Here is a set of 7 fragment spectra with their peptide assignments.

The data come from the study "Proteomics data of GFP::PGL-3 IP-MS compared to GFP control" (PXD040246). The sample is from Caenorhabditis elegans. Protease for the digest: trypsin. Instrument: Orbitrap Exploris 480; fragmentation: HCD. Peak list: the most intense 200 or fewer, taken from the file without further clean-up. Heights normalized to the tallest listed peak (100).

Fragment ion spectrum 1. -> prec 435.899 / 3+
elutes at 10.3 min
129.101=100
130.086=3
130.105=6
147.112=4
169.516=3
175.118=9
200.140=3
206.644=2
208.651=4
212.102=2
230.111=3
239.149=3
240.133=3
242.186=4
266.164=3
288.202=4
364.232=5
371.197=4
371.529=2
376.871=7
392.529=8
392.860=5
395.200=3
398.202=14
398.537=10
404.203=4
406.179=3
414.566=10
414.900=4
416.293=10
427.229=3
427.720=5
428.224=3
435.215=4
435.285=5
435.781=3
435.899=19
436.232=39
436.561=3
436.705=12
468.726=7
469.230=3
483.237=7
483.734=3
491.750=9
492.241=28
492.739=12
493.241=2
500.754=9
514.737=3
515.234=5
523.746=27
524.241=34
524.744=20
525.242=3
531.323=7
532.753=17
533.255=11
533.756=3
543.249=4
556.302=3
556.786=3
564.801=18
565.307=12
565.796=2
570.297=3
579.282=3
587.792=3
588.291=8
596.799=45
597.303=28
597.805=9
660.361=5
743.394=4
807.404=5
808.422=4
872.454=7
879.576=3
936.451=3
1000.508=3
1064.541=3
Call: IKQEM[Oxidation]EDKLR 0.99
Share of listed intensity explained: 53%
Peak labels:
175.118: y1
200.140: y3-NH3++
208.651: y3++
242.186: b2
266.164: y4++
288.202: y2
395.200: y6-H2O++
398.202: y9+++
398.537: y9+++ M+1
404.203: y6++
414.566: precursor-CH4SO+++
414.900: precursor-CH4SO+++ M+1
416.293: y3
435.899: precursor+++
468.726: y7++
469.230: y7++ M+1
500.754: y8-CH4SO++
523.746: y8-H2O++
524.241: y8-NH3++
524.744: y8-NH3++ M+1
525.242: y8-NH3++ M+2
531.323: y4
532.753: y8++
533.255: y8++ M+1
533.756: y8++ M+2
564.801: y9-CH4SO++
565.307: y9-CH4SO++ M+1
587.792: y9-H2O++
588.291: y9-NH3++
596.799: y9++
597.303: y9++ M+1
597.805: y9++ M+2
660.361: y5
807.404: y6
936.451: y7
1000.508: y8-CH4SO

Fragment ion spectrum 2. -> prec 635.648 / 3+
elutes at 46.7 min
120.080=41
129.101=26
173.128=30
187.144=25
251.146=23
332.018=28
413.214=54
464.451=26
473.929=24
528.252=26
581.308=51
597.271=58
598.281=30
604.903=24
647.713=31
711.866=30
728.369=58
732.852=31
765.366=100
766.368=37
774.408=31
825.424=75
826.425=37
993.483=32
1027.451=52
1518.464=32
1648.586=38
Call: RYGYGPAIDSPFSTAFR 0.90
Share of listed intensity explained: 52%
Peak labels:
120.080: imm F
413.214: y7++
581.308: y5
597.271: b5
728.369: y6
765.366: b7
766.368: b7 M+1
825.424: y7
826.425: y7 M+1
993.483: b9

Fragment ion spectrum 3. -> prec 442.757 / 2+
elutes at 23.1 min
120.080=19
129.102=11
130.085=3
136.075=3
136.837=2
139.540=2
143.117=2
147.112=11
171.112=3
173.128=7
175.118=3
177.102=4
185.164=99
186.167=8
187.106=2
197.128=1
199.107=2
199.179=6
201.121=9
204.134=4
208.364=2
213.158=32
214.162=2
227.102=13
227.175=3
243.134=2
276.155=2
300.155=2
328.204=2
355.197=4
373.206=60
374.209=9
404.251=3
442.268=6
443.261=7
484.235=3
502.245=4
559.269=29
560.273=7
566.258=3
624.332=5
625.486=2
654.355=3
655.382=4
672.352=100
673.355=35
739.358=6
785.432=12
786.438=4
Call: VILGEPEK 0.99
Share of listed intensity explained: 83%
Peak labels:
129.102: y1-H2O
130.085: y1-NH3
143.117: LG-CO internal
147.112: y1
171.112: LG internal
185.164: a2
186.167: a2 M+1
199.107: EP-CO internal
199.179: IL-CO internal
213.158: b2
214.162: b2 M+1
227.102: EP internal
227.175: IL internal
276.155: y2
300.155: LGE internal
355.197: y3-H2O
373.206: y3
374.209: y3 M+1
484.235: y4-H2O
502.245: y4
559.269: y5
560.273: y5 M+1
672.352: y6
673.355: y6 M+1
785.432: y7
786.438: y7 M+1

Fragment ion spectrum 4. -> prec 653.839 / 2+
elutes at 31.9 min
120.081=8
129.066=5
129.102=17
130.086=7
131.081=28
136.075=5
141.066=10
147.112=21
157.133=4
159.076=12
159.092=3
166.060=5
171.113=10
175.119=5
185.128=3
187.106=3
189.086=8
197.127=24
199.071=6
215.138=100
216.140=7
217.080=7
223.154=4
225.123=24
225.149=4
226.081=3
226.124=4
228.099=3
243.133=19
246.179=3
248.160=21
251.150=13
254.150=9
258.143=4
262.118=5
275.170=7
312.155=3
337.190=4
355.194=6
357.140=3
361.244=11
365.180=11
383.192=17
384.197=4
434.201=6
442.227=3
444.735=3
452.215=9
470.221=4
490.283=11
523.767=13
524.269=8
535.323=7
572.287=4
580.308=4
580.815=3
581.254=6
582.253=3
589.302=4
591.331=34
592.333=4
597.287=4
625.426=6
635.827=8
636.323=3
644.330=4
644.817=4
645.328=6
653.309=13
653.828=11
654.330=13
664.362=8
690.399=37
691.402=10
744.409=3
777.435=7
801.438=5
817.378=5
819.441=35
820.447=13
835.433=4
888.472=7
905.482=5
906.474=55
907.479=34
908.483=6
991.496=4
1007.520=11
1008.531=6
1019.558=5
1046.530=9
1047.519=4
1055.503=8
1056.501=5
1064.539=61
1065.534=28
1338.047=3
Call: ELGTSEVTEITK 0.99
Share of listed intensity explained: 71%
Peak labels:
129.102: y1-H2O
130.086: y1-NH3
131.081: GT-CO internal
141.066: GT-H2O internal
147.112: y1
159.076: GT internal
171.113: LG internal
189.086: TS internal
199.071: SE-H2O internal
215.138: a2
216.140: a2 M+1
217.080: SE internal
225.123: b2-H2O
226.124: b2-H2O M+1
243.133: b2
248.160: y2
337.190: y6-NH3++
361.244: y3
383.192: b4-H2O
384.197: b4-H2O M+1
444.735: y8-H2O++
470.221: b5-H2O
490.283: y4
523.767: y10-H2O++
524.269: y10-H2O++ M+1
580.308: y11-H2O++
580.815: y11-H2O++ M+1
591.331: y5
592.333: y5 M+1
645.328: precursor-NH3++
690.399: y6
691.402: y6 M+1
801.438: y7-H2O
819.441: y7
820.447: y7 M+1
888.472: y8-H2O
906.474: y8
907.479: y8 M+1
908.483: y8 M+2
1007.520: y9
1008.531: y9 M+1
1046.530: y10-H2O
1047.519: y10-NH3
1064.539: y10
1065.534: y10 M+1

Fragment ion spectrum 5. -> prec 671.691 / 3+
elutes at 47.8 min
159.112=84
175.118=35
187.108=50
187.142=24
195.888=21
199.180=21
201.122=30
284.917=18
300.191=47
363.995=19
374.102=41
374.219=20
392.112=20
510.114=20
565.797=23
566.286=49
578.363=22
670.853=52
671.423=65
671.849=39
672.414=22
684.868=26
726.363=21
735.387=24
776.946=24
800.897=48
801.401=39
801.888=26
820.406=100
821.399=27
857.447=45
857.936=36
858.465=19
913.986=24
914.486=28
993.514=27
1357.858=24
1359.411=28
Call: SVILMEPLHTNQFQSLR 0.90
Share of listed intensity explained: 41%
Peak labels:
159.112: a2
175.118: y1
187.108: b2
201.122: SL internal
300.191: b3
565.797: y9++
726.363: y12-H2O++
735.387: y12++
800.897: y13++
801.401: y13++ M+1
857.447: y14++
913.986: y15++
914.486: y15++ M+1
993.514: y8

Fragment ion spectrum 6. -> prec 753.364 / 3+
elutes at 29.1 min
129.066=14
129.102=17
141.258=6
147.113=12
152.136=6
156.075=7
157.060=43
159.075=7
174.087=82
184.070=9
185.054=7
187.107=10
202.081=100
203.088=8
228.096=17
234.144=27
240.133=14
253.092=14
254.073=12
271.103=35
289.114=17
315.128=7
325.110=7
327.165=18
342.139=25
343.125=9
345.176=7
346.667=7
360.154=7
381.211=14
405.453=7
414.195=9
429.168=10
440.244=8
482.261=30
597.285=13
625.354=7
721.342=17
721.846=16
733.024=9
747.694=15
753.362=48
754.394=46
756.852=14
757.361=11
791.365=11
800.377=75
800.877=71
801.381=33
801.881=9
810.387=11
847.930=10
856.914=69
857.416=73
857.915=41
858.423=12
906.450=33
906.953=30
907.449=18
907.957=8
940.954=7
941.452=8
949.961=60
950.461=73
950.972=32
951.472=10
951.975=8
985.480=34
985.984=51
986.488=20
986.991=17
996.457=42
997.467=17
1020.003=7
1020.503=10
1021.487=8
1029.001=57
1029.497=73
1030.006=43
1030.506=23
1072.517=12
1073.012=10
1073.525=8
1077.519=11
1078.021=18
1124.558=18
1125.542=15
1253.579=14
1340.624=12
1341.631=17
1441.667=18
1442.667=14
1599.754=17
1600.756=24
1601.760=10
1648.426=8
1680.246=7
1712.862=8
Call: NSSASVISATSEKGENVDTFSK 0.99
Share of listed intensity explained: 81%
Peak labels:
129.102: y1-H2O
147.113: y1
159.075: SA internal
174.087: a2
184.070: b2-H2O
185.054: b2-NH3
187.107: SV internal
202.081: b2
234.144: y2
271.103: b3-H2O
289.114: b3
327.165: SEK-H2O internal
342.139: b4-H2O
343.125: b4-NH3
345.176: SEK internal
360.154: b4
381.211: y3
429.168: b5-H2O
482.261: y4
597.285: y5
721.342: y13++
721.846: y13++ M+1
747.694: precursor-NH3+++
753.362: precursor+++
756.852: y14++
791.365: y15-H2O++
800.377: y15++
800.877: y15++ M+1
801.381: y15++ M+2
801.881: y15++ M+3
810.387: y7
856.914: y16++
857.416: y16++ M+1
857.915: y16++ M+2
858.423: y16++ M+3
906.450: y17++
906.953: y17++ M+1
907.449: y17++ M+2
907.957: y17++ M+3
940.954: y18-H2O++
941.452: y18-H2O++ M+1
949.961: y18++
950.461: y18++ M+1
985.480: y19++
985.984: y19++ M+1
986.488: y19++ M+2
986.991: y19++ M+3
996.457: y9
997.467: y9 M+1
1020.003: y20-H2O++
1020.503: y20-NH3++
1029.001: y20++
1029.497: y20++ M+1
1030.006: y20++ M+2
1030.506: y20++ M+3
1072.517: y21++
1073.012: y21++ M+1
1124.558: y10
1253.579: y11
1340.624: y12
1341.631: y12 M+1
1441.667: y13
1442.667: y13 M+1
1599.754: y15
1600.756: y15 M+1
1601.760: y15 M+2

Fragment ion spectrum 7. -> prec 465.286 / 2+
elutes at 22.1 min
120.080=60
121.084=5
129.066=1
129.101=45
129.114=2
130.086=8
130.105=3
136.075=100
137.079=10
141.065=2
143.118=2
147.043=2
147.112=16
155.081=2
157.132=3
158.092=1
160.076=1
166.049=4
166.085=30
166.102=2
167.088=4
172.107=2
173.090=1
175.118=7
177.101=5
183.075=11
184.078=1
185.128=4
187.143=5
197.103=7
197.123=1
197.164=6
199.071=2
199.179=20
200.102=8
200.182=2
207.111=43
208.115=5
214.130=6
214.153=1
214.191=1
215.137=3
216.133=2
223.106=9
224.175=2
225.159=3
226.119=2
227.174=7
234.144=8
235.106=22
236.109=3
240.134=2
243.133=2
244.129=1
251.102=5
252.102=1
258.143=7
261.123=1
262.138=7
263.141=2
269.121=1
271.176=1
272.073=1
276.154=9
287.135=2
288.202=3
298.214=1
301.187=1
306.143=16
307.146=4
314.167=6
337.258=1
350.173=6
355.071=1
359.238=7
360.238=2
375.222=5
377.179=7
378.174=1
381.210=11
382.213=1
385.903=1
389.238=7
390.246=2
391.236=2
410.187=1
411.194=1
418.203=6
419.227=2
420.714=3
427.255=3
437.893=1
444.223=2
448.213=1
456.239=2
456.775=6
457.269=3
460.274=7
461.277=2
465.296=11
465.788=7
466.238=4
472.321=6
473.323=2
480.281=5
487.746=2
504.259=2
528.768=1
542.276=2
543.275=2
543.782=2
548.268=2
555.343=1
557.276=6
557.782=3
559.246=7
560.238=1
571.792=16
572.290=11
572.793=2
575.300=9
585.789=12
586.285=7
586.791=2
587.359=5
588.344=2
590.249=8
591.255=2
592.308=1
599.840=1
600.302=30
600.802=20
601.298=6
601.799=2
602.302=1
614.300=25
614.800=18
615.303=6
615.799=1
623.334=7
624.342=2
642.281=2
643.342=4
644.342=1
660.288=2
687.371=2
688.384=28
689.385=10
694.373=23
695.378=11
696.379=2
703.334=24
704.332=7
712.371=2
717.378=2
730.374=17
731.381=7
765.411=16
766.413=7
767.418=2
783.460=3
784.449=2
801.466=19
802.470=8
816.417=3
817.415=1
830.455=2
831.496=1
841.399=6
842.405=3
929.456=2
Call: KLLAEIDK 0.90
Share of listed intensity explained: 16%
Peak labels:
129.101: y1-H2O
130.086: y1-NH3
130.105: y1-H2O M+1
147.112: y1
214.191: a2
224.175: b2-H2O
225.159: b2-NH3
244.129: y2-H2O
262.138: y2
263.141: y2 M+1
337.258: b3-H2O
375.222: y3
456.775: precursor-NH3++
504.259: y4
555.343: b5
575.300: y5
688.384: y6
689.385: y6 M+1
783.460: b7
801.466: y7
802.470: y7 M+1